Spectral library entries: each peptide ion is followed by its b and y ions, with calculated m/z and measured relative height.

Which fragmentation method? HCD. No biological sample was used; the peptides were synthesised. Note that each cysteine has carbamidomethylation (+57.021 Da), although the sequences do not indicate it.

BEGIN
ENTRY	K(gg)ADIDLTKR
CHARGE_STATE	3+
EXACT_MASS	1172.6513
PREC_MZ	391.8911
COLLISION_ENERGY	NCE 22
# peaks
  (931.521 | 70) (y8)
  (871.452 | 10) (b7)
  (860.484 | 70) (y7)
  (770.404 | 40) (b6)
  (745.457 | 50) (y6)
  (657.320 | 400) (b5)
  (632.373 | 330) (y5)
  (542.293 | 120) (b4)
  (517.346 | 300) (y4)
  (466.264 | 819) (y8^2)
  (436.230 | 10) (b7^2)
  (430.745 | 669) (y7^2)
  (429.209 | 410) (b3)
  (404.262 | 669) (y3)
  (329.164 | 50) (b5^2)
  (316.690 | 180) (y5^2)
  (314.182 | 90) (b2)
  (303.214 | 180) (y2)
  (259.176 | 999) (y4^2)
  (202.634 | 100) (y3^2)
  (175.119 | 110) (y1)
END

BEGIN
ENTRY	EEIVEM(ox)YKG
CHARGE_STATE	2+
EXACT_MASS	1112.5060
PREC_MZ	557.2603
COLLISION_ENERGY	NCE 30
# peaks
  (855.428 | 360) (y7)
  (742.344 | 979) (y6)
  (643.276 | 999) (y5)
  (514.233 | 320) (y4)
  (428.218 | 70) (y7^2)
  (372.177 | 160) (b3)
  (371.676 | 150) (y6^2)
  (367.198 | 190) (y3)
  (259.092 | 599) (b2)
  (204.134 | 200) (y2)
END

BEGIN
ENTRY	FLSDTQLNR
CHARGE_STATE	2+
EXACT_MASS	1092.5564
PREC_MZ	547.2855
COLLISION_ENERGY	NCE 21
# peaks
  (946.495 | 42) (y8)
  (833.411 | 999) (y7)
  (805.409 | 11) (b7)
  (746.379 | 85) (y6)
  (692.325 | 11) (b6)
  (631.352 | 74) (y5)
  (564.266 | 11) (b5)
  (530.305 | 42) (y4)
  (473.751 | 42) (y8^2)
  (463.219 | 32) (b4)
  (417.209 | 32) (y7^2)
  (402.246 | 42) (y3)
  (348.192 | 42) (b3)
  (289.162 | 42) (y2)
  (261.160 | 404) (b2)
  (175.119 | 21) (y1)
END

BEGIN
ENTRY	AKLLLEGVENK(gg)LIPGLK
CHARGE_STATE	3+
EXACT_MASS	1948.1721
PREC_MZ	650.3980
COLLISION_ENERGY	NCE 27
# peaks
  (1281.753 | 30) (y11)
  (1125.663 | 50) (y9)
  (1067.609 | 30) (b10)
  (996.620 | 30) (y8)
  (953.567 | 60) (b9)
  (902.041 | 40) (b16^2)
  (882.577 | 20) (y7)
  (875.527 | 270) (y15^2)
  (845.499 | 70) (b15^2)
  (824.524 | 90) (b8)
  (818.985 | 140) (y14^2)
  (816.988 | 50) (b14^2)
  (768.461 | 170) (b13^2)
  (762.443 | 200) (y13^2)
  (725.456 | 30) (b7)
  (711.919 | 130) (b12^2)
  (705.901 | 80) (y12^2)
  (668.434 | 80) (b6)
  (655.377 | 90) (b11^2)
  (641.380 | 120) (y11^2)
  (640.439 | 160) (y6)
  (612.869 | 20) (y10^2)
  (563.335 | 30) (y9^2)
  (527.355 | 190) (y5)
  (498.814 | 60) (y8^2)
  (441.792 | 30) (y7^2)
  (414.271 | 999) (y4)
  (317.218 | 40) (y3)
  (313.223 | 60) (b3)
  (260.197 | 40) (y2)
  (200.139 | 170) (b2)
  (147.113 | 120) (y1)
END

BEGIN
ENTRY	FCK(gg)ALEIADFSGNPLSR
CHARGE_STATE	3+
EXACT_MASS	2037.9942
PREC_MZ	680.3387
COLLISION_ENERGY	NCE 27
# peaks
  (1162.556 | 120) (b9)
  (1063.517 | 330) (y10)
  (1047.529 | 110) (b8)
  (992.480 | 629) (y9)
  (976.492 | 170) (b7)
  (889.433 | 40) (b15^2)
  (877.453 | 480) (y8)
  (866.455 | 50) (y15^2)
  (863.408 | 549) (b6)
  (734.365 | 150) (b5)
  (730.384 | 999) (y7)
  (655.316 | 70) (b10^2)
  (643.352 | 759) (y6)
  (621.281 | 80) (b4)
  (588.804 | 50) (y11^2)
  (586.331 | 170) (y5)
  (581.782 | 210) (b9^2)
  (550.244 | 100) (b3)
  (532.262 | 40) (y10^2)
  (524.268 | 30) (b8^2)
  (488.750 | 140) (b7^2)
  (472.288 | 430) (y4)
  (439.230 | 90) (y8^2)
  (432.208 | 60) (b6^2)
  (308.106 | 80) (b2)
  (262.151 | 90) (y2)
  (236.648 | 60) (y4^2)
  (175.119 | 100) (y1)
END

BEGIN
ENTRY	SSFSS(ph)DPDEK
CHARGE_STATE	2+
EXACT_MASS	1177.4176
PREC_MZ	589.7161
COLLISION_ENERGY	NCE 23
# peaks
  (1004.361 | 290) (y8)
  (903.277 | 60) (b8)
  (857.292 | 380) (y7)
  (770.260 | 180) (y6)
  (691.197 | 100) (b6)
  (603.262 | 70) (y5)
  (546.200 | 200) (y9^2)
  (502.684 | 999) (y8^2)
  (488.235 | 320) (y4)
  (409.172 | 80) (b4)
  (322.140 | 50) (b3)
  (276.155 | 150) (y2)
  (175.071 | 270) (b2)
  (147.113 | 110) (y1)
END

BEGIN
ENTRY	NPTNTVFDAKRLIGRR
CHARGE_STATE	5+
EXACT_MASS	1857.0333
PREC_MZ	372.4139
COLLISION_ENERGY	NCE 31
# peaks
  (616.373 | 60) (y10^2)
  (542.839 | 270) (y9^2)
  (528.241 | 150) (b5)
  (501.326 | 10) (y4)
  (485.325 | 190) (y8^2)
  (449.806 | 40) (y7^2)
  (444.274 | 30) (y11^3)
  (427.194 | 40) (b4)
  (411.251 | 999) (y10^3)
  (388.242 | 30) (y3)
  (385.759 | 10) (y6^2)
  (362.228 | 280) (y9^3)
  (323.886 | 480) (y8^3)
  (313.151 | 60) (b3)
  (307.708 | 20) (y5^2)
  (300.207 | 10) (y7^3)
  (212.103 | 70) (b2)
  (175.119 | 210) (y1)
END

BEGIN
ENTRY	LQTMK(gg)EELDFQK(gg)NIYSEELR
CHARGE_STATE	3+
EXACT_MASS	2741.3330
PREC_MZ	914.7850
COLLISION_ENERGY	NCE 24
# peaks
  (1265.648 | 160) (y9)
  (1251.102 | 999) (y18^2)
  (1202.572 | 140) (b9)
  (1200.579 | 210) (y17^2)
  (1135.058 | 230) (y16^2)
  (1087.545 | 120) (b8)
  (1023.511 | 500) (y8)
  (1013.989 | 150) (y15^2)
  (974.461 | 220) (b7)
  (973.986 | 160) (b14^2)
  (949.468 | 100) (y14^2)
  (917.444 | 210) (b13^2)
  (909.468 | 579) (y7)
  (884.947 | 90) (y13^2)
  (860.422 | 170) (b12^2)
  (828.405 | 270) (y12^2)
  (796.384 | 679) (y6)
  (770.891 | 230) (y11^2)
  (716.376 | 60) (b5)
  (697.357 | 100) (y10^2)
  (675.324 | 60) (b10^2)
  (633.320 | 450) (y5)
  (546.288 | 80) (y4)
  (343.198 | 150) (b3)
  (288.203 | 120) (y2)
  (242.150 | 539) (b2)
  (175.119 | 50) (y1)
END

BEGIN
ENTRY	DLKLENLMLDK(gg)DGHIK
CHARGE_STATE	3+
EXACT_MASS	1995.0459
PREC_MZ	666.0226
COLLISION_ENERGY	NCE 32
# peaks
  (1283.678 | 60) (y10)
  (1185.618 | 40) (b10)
  (1170.594 | 330) (y9)
  (1070.591 | 40) (b9)
  (1039.553 | 969) (y8)
  (957.507 | 240) (b8)
  (926.469 | 999) (y7)
  (925.477 | 60) (b15^2)
  (884.475 | 190) (y14^2)
  (868.935 | 70) (b14^2)
  (826.467 | 589) (b7)
  (820.427 | 190) (y13^2)
  (811.442 | 509) (y6)
  (763.885 | 140) (y12^2)
  (714.382 | 160) (b11^2)
  (713.383 | 599) (b6)
  (699.364 | 80) (y11^2)
  (642.342 | 40) (y10^2)
  (599.340 | 200) (b5)
  (585.800 | 80) (y9^2)
  (569.304 | 430) (y5)
  (520.280 | 170) (y8^2)
  (470.297 | 160) (b4)
  (463.738 | 140) (y7^2)
  (454.277 | 350) (y4)
  (413.737 | 30) (b7^2)
  (406.225 | 110) (y6^2)
  (397.256 | 80) (y3)
  (260.197 | 190) (y2)
  (229.118 | 130) (b2)
  (147.113 | 340) (y1)
END

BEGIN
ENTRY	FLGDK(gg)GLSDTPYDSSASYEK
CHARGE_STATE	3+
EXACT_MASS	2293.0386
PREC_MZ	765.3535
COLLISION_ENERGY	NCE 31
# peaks
  (1976.872 | 70) (y17)
  (1148.558 | 250) (b10)
  (1146.495 | 999) (y10)
  (1049.442 | 559) (y9)
  (1017.450 | 170) (y18^2)
  (932.484 | 100) (b8)
  (886.379 | 779) (y8)
  (845.452 | 190) (b7)
  (771.352 | 400) (y7)
  (684.320 | 200) (y6)
  (675.346 | 70) (b5)
  (624.275 | 180) (y11^2)
  (597.288 | 130) (y5)
  (574.783 | 110) (b10^2)
  (573.751 | 819) (y10^2)
  (526.251 | 190) (y4)
  (439.219 | 90) (y3)
  (276.155 | 90) (y2)
  (261.160 | 350) (b2)
  (147.113 | 120) (y1)
END

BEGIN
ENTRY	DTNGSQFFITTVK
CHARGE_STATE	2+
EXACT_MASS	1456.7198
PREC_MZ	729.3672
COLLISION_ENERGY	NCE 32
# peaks
  (1241.652 | 130) (y11)
  (1127.609 | 360) (y10)
  (1070.588 | 230) (y9)
  (983.556 | 310) (y8)
  (897.374 | 20) (b8)
  (855.497 | 689) (y7)
  (750.305 | 40) (b7)
  (708.429 | 619) (y6)
  (561.361 | 460) (y5)
  (492.282 | 10) (y8^2)
  (475.178 | 80) (b5)
  (448.277 | 999) (y4)
  (388.146 | 210) (b4)
  (347.229 | 400) (y3)
  (331.125 | 60) (b3)
  (246.181 | 240) (y2)
  (217.082 | 350) (b2)
  (147.113 | 330) (y1)
END

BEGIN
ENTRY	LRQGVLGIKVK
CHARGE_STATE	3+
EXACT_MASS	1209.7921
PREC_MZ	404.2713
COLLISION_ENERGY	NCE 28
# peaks
  (837.531 | 30) (b8)
  (724.446 | 60) (b7)
  (667.425 | 60) (b6)
  (657.466 | 320) (y6)
  (554.341 | 999) (b5)
  (549.361 | 30) (y10^2)
  (544.382 | 909) (y5)
  (532.851 | 40) (b10^2)
  (487.360 | 110) (y4)
  (455.272 | 539) (b4)
  (374.276 | 190) (y3)
  (334.216 | 20) (b6^2)
  (329.237 | 320) (y6^2)
  (277.674 | 80) (b5^2)
  (272.694 | 140) (y5^2)
  (270.192 | 50) (b2)
  (246.181 | 90) (y2)
  (244.184 | 30) (y4^2)
  (228.140 | 110) (b4^2)
  (147.113 | 70) (y1)
END